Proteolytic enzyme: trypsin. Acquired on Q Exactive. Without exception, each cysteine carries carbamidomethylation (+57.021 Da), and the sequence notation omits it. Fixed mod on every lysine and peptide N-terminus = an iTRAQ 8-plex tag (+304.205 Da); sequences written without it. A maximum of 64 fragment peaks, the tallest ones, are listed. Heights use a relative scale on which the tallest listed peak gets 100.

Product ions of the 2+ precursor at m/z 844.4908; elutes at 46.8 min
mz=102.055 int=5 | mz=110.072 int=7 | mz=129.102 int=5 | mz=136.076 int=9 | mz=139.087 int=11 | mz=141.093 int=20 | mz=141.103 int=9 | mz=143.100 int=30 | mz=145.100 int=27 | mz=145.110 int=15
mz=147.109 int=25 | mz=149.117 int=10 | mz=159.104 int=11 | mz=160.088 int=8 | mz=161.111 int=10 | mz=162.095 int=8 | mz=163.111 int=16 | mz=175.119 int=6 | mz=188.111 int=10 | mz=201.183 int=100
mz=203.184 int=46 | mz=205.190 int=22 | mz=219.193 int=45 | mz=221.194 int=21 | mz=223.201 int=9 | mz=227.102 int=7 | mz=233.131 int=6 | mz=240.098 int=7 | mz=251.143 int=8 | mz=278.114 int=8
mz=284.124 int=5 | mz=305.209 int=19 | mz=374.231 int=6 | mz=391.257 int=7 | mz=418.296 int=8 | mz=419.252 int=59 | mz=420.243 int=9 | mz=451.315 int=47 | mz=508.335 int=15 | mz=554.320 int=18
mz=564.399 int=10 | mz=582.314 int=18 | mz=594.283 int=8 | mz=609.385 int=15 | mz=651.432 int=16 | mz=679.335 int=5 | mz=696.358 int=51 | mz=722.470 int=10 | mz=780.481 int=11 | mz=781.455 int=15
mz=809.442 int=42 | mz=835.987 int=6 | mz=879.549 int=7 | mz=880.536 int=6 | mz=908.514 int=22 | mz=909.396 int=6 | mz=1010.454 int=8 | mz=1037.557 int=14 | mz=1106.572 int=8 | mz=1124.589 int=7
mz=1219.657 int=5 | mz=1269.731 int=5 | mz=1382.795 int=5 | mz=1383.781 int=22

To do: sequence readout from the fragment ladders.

The precursor at m/z 844.4908, charge 2+, has a neutral mass of 1686.967 Da.

y series, C-terminal end first, starting from the mass of water plus a proton (19.018):
y1 451.315: +432.297 = K(+304.21)
y2 564.399: +113.084 = L/I
y3 651.432: +87.033 = S
y4 780.481: +129.049 = E
y5 879.549: +99.068 = V
y? 1269.731: +390.182 = an unassigned stretch
Intact peptide (MH+) less the final y ion: 418.24 = N with the terminal +304.21

b ions: N-terminus first, starting mass one proton (1.007):
b1 419.252: +418.245 = N with the terminal +304.21
b2 582.314: +163.062 = Y
b3 696.358: +114.044 = N
b4 809.442: +113.084 = L/I
b5 908.514: +99.072 = V
b6 1037.557: +129.043 = E
b7 1124.589: +87.032 = S
From the final b ion to the full peptide (MH+, water subtracted): 545.37 = perhaps K(+304.21) + L/I (order unknown)

It matches NYNLVESLK, which is 1686.977 Da by calculation. Telling L from I takes more than these masses.

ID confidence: very high, 99%
Ions assigned: 102.055 E immonium | 136.076 Y immonium | 391.257 a_1 | 419.252 b_1 | 451.315 y_1 | 554.320 a_2 | 564.399 y_2 | 582.314 b_2 | 651.432 y_3 | 679.335 b_3-NH3 | 696.358 b_3 | 780.481 y_4 | 809.442 b_4 | 835.987 precursor-NH3(2+) | 879.549 y_5 | 908.514 b_5 | 1037.557 b_6 | 1106.572 b_7-H2O | 1124.589 b_7 | 1219.657 b_8-H2O | 1269.731 y_8